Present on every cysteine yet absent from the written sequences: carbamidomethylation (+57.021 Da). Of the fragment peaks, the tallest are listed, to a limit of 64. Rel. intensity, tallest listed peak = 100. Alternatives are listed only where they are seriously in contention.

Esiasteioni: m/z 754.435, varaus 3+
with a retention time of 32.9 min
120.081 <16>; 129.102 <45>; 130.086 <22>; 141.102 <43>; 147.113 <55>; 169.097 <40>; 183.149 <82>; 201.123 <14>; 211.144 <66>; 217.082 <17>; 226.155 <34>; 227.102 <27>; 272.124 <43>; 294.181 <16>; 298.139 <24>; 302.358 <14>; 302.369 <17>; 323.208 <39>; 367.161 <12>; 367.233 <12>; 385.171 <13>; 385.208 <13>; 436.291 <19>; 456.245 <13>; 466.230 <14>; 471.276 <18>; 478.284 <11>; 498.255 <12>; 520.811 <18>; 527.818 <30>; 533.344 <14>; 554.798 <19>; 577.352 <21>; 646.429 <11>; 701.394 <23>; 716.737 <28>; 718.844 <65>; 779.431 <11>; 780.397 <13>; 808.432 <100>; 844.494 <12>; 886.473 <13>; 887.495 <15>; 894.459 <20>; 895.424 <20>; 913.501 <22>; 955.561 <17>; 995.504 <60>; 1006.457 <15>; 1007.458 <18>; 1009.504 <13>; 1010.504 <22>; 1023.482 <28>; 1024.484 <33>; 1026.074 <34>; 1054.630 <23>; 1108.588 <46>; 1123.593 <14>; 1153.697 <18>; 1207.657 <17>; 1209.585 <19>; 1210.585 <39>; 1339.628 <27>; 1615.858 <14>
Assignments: 120.08 = Imm-F | 129.10 = y1-H2O | 130.09 = y1-NH3 | 147.11 = y1 | 183.15 = a2 | 211.14 = b2 | 217.08 = int. TD | 226.16 = int. PK | 294.18 = y2 | 323.21 = int. PPK | 436.29 = b4 | 478.28 = b9^2+ | 498.26 = y8^2+ | 527.82 = b10^2+ | 533.34 = b5 | 554.80 = y9^2+ | 577.35 = b11^2+ | 646.43 = b6 | 716.74 = y19^3+ | 779.43 = y6 | 808.43 = y14^2+ | 894.46 = y7 | 913.50 = y16^2+ | 955.56 = b9 | 995.50 = y8 | 1026.07 = y18^2+ | 1054.63 = b10 | 1108.59 = y9 | 1153.70 = b11 | 1207.66 = y10 | 1615.86 = y14
Candidate: LPPKPLPPDVVITDEKEVFK
Match confidence: 0.99
PTMs: none; Formula: C107H173N23O30; Theoretical neutral mass: 2260.2719 Da; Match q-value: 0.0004; Order not shown by the fragments: P3-K4, P7-D9, E15-V18

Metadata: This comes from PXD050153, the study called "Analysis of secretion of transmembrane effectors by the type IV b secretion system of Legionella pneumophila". This one is from Legionella pneumophila. Sucrose gradient membrane fractionation into 12 fractions, optional 8 M urea extraction, SDS-PAGE, in-gel trypsin/chymotrypsin digestion; Easy-nLC 1200 reversed phase 57 or 87 min gradient, Q Exactive HF data-dependent HCD. The enzyme used for digestion was trypsin. Acquired with HCD fragmentation.